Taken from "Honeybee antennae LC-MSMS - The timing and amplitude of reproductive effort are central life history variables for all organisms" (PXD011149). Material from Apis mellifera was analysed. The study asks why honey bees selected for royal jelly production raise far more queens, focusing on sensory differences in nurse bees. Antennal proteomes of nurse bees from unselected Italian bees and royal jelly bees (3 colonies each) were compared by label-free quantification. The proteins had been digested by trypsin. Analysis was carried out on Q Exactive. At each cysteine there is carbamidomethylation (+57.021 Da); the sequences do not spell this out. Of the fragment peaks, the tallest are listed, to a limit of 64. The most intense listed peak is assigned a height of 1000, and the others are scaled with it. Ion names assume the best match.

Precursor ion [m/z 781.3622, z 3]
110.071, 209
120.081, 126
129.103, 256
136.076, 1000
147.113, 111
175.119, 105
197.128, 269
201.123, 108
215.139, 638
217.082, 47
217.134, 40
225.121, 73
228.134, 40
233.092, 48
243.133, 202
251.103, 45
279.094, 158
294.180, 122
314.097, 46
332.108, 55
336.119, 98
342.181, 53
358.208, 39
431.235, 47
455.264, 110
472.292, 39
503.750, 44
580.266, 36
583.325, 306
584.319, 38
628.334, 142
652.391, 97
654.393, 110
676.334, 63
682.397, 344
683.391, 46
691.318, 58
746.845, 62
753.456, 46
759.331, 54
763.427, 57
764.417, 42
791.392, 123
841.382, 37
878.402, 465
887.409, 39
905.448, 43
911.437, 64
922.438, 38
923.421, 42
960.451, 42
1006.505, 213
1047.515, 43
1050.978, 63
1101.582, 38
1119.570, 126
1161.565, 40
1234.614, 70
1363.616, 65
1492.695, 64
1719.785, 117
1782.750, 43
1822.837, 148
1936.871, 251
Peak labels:
147.113 y1 +K
294.180 y2 +F
431.235 y3 +H
676.334 y6 +TSG
878.402 y8 +SD
1006.505 y9 +K
503.750 y9^2
1119.570 y10 +L
1234.614 y11 +D
1492.695 y13 +EE
746.845 y13^2
911.437 y16^2 +TDL
1936.871 y17 +D
243.133 b2 +EL
129.103 y1-H2O
1101.582 y10-H2O
225.121 b2-H2O
215.139 a2
217.082 internal DT
314.097 internal DTD-H2O
332.108 internal DTD
110.071 imm. H
120.081 imm. F
136.076 imm. Y
Peptide: ELYDTDLEEDLKSDTSGHFK
Confidence in the match: 99%
Chemical formula: C101H152N24O40 | Precursor mass error: +2.1 ppm | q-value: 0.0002 | Organism: Apis mellifera | Precursor neutral mass: 2341.065 Da | Order not shown by the fragments: E1-L2, T5-L7, S13-D14, T15-G17